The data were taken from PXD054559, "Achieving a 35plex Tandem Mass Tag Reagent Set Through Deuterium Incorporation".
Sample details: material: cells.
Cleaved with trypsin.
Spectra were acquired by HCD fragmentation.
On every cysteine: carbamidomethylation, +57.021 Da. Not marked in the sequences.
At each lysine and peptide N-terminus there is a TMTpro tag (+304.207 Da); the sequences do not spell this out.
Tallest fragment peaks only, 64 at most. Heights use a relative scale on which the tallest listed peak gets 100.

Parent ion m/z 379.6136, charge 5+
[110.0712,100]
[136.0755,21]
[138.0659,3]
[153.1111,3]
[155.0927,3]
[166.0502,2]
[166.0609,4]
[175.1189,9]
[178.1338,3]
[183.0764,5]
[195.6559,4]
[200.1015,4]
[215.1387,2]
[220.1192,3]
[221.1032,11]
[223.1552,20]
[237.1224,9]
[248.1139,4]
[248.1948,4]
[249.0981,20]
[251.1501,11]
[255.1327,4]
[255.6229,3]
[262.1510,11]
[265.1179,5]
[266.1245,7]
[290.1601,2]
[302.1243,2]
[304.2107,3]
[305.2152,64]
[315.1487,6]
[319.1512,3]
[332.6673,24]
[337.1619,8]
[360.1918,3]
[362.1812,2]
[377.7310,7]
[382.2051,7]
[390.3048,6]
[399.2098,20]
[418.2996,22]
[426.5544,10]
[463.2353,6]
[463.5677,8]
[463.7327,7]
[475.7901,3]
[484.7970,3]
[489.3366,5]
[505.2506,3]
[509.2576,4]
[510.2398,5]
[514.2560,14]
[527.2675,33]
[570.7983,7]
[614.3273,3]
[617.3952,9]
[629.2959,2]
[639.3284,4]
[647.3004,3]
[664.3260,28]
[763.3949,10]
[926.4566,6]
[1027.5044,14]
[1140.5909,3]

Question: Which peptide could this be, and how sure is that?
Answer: LAQHITYVHQHSR
P(correct): 99%
Other possibilities: none in contention

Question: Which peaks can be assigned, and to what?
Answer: 110.07 immonium H | 136.08 immonium Y | 175.12 y1 | 200.10 int(AQ) | 215.14 int(IT) | 223.16 int(HI-CO) | 237.12 int(TY-CO) | 251.15 int(HI) | 255.62 y4-NH3++ | 262.15 y2 | 265.12 int(TY) | 266.12 int(QH) | 305.22 whole tag | 332.67 y5++ | 337.16 int(AQH) | 377.73 b4++ | 382.21 y6++ | 390.30 a1 | 399.21 y3 | 418.30 b1 | 426.55 y10+++ | 463.73 y7++ | 475.79 b6-H2O++ | 484.80 b6++ | 489.34 b2 | 505.25 y8-H2O++ | 509.26 y4-H2O | 510.24 y4-NH3 | 514.26 y8++ | 527.27 y4 | 570.80 y9++ | 617.40 b3 | 639.33 y10++ | 647.30 y5-NH3 | 664.33 y5 | 763.39 y6 | 926.46 y7 | 1027.50 y8 | 1140.59 y9